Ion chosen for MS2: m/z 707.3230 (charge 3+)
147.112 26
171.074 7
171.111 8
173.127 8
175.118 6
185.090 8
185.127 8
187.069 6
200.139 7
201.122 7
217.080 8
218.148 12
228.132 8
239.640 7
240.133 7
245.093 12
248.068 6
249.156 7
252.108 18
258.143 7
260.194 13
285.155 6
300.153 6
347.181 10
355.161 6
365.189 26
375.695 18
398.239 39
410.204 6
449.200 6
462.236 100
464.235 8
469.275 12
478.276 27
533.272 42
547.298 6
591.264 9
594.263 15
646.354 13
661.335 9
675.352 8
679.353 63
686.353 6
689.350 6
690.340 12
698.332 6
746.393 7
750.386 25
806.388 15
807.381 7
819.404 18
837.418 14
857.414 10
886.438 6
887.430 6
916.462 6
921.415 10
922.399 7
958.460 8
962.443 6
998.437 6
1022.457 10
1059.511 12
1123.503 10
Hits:
#1 HNIISNASC(cam)TTN(deam)C(cam)LAP(ox)MAK | likely
#2 HNIISNASC(cam)TTN(deam)C(cam)LAPM(ox)AK | long shot
The peaks do not settle the modification site.
Neutral mass: 2118.947 Da
Peak assignments under the best match: 147.112 (y1), 185.090 (internal AP(ox)), 185.127 (internal LA), 200.139 (y2-H2O), 201.122 (y2-NH3), 217.080 (internal TN(deam)), 218.148 (y2), 228.132 (internal NI), 239.640 (b4^2+), 245.093 (internal P(ox)M), 248.068 (internal SC(cam)), 252.108 (b2), 347.181 (b3-H2O), 365.189 (b3), 375.695 (b7^2+), 410.204 (b8-H2O^2+), 462.236 (y4), 478.276 (b4), 533.272 (y5), 547.298 (b5-H2O), 591.264 (b11-H2O^2+), 646.354 (y6), 661.335 (b6-H2O), 679.353 (b6), 750.386 (b7), 806.388 (y7), 819.404 (b8-H2O), 837.418 (b8), 921.415 (y8), 1022.457 (y9), 1123.503 (y10)

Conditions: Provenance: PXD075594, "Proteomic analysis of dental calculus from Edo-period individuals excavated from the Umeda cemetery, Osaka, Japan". Sample conditions: organism: Homo sapiens; material: dental calculus (archaeological). Peptides were generated by digestion with trypsin. The instrument in this experiment was Q Exactive Plus; ions were fragmented by HCD.